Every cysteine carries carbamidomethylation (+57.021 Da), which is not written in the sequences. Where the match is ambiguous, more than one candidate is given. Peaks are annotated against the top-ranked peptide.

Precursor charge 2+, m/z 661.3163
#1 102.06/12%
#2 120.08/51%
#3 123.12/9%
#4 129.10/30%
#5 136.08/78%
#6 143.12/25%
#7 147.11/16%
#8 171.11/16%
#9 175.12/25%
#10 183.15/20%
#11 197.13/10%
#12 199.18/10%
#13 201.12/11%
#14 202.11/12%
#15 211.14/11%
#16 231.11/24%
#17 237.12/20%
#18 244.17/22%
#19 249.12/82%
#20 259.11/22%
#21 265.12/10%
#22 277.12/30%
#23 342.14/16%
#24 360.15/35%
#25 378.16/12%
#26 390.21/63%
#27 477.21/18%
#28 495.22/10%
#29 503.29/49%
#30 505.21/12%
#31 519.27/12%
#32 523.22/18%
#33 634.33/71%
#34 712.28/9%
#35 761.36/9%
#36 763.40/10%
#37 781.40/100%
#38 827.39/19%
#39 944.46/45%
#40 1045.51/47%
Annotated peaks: y1 +R (175.12), y4 +GAS (390.21), y5 +L (503.29), y6 +M (634.33), y7 +F (781.40), y8 +Y (944.46), y9 +T (1045.51), b2 +EF (277.12), b3 +T (378.16), y7-H2O (763.40), b2-H2O (259.11), b3-H2O (360.15), b4-H2O (523.22), a1 (102.06), a2 (249.12), internal-LG-CO (143.12), internal-LG (171.11), internal-TY-CO (237.12), internal-TY (265.12), Imm-F (120.08), Imm-Y (136.08)
Likeliest peptide: EFTYFMLGASR
Est. probability: 0.99
Molecular formula: C61H88N14O17S | Theoretical neutral mass: 1320.6173 Da | Mass error: +0.6 ppm | Bonds covered: 7 of 10 | Protein: Cytochrome b-c1 complex subunit Rieske, mitochondrial (QCR, D7FK16) | Residues: 89-99 | Protein's organism: Ectocarpus siliculosus

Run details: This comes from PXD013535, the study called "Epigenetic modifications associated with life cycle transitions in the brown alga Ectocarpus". The analysed material came from Ectocarpus siliculosus. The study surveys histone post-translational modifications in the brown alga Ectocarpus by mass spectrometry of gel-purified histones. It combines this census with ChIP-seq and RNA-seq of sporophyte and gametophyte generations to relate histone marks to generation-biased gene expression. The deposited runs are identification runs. For digestion, trypsin was used. For these measurements the instrument was Q Exactive HF-X and fragmentation was done by HCD.